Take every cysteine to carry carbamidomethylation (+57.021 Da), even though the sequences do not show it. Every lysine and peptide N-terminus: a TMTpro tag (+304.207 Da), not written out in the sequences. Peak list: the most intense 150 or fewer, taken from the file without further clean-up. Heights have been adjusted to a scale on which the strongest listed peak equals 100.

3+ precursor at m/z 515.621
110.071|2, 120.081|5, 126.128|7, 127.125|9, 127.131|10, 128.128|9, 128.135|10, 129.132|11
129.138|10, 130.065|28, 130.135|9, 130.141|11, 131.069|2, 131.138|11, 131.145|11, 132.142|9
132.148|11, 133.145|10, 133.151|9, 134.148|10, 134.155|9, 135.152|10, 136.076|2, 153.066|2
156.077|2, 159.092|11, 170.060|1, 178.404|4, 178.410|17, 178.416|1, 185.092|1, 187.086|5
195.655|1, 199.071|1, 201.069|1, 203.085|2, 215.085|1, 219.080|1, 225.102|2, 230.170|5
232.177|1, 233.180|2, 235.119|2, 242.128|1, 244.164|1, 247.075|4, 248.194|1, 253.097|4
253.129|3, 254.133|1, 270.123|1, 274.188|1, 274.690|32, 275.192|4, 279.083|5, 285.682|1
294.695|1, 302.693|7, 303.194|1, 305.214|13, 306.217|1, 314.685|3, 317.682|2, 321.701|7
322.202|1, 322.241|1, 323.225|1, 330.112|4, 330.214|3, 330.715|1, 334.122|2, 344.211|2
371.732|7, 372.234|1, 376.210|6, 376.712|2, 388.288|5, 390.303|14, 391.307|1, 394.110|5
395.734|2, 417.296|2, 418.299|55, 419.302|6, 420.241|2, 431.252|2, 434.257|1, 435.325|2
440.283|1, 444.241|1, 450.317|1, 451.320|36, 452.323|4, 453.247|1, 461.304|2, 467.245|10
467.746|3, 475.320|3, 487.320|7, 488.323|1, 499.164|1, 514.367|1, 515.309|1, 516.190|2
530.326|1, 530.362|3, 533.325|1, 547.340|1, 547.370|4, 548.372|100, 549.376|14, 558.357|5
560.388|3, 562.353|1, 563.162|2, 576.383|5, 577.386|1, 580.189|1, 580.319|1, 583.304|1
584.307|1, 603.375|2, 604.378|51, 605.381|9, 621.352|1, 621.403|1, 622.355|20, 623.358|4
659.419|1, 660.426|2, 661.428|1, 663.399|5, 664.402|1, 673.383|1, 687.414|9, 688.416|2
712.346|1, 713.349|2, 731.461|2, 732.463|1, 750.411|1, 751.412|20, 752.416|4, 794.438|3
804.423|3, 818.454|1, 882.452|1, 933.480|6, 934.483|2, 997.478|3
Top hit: IWM(+15.99)MDPK
Confidence: very high
Other possibilities: none close
Theoretical neutral mass: 1543.8388 Da; Share of listed intensity explained: 69%; Bond coverage: 6 of 6; Protein's organism: Homo sapiens; Measured neutral mass: 1543.841 Da; Residues whose order the peaks leave open: none
Explained peaks: 451.320 = y1 +K | 548.372 = y2 +P | 274.690 = y2++ | 663.399 = y3 +D | 794.438 = y4 +M | 418.299 = b1 +I | 604.378 = b2 +W | 751.412 = b3 +M(+15.99) | 882.452 = b4 +M | 997.478 = b5 +D | 530.362 = y2-H2O | 687.414 = b3-CH4SO | 818.454 = b4-CH4SO | 933.480 = b5-CH4SO | 390.303 = a1 | 576.383 = a2 | 219.080 = MD-CO internal | 247.075 = MD internal | 279.083 = M(+15.99)M internal | 334.122 = WM(+15.99) internal | 394.110 = M(+15.99)MD internal | 580.189 = WM(+15.99)MD internal | 159.092 = Imm-W | 305.214 = cleaved tag | 126.128 = reporter | 127.125 = reporter | 127.131 = reporter | 128.128 = reporter | 128.135 = reporter | 129.132 = reporter | 129.138 = reporter | 130.135 = reporter | 130.141 = reporter | 131.138 = reporter | 131.145 = reporter | 132.142 = reporter | 132.148 = reporter | 133.145 = reporter | 133.151 = reporter | 134.148 = reporter | 134.155 = reporter | 135.152 = reporter | 275.192 = y2++ iso1 | 306.217 = cleaved tag iso1 | 391.307 = a1 iso1 | 419.302 = b1 iso1 | 452.323 = y1 iso1 | 549.376 = y2 iso1 | 577.386 = a2 iso1 | 605.381 = b2 iso1 | 664.402 = y3 iso1 | 688.416 = b3-CH4SO iso1 | 752.416 = b3 iso1 | 934.483 = b5-CH4SO iso1

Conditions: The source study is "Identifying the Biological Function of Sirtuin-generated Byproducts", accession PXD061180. This one is from Homo sapiens. Sample conditions: strain: HCT116; material: cell lysate; extract: soluble fraction after 48-58 °C heat gradient; multiplexed treatments: water control, O-acetyl-ADP-ribose, ADP-ribose, nicotinamide, NAD, AMP (1 mM each). Protein cleavage by trypsin. MS/MS on Orbitrap Fusion Lumos, fragmentation by HCD.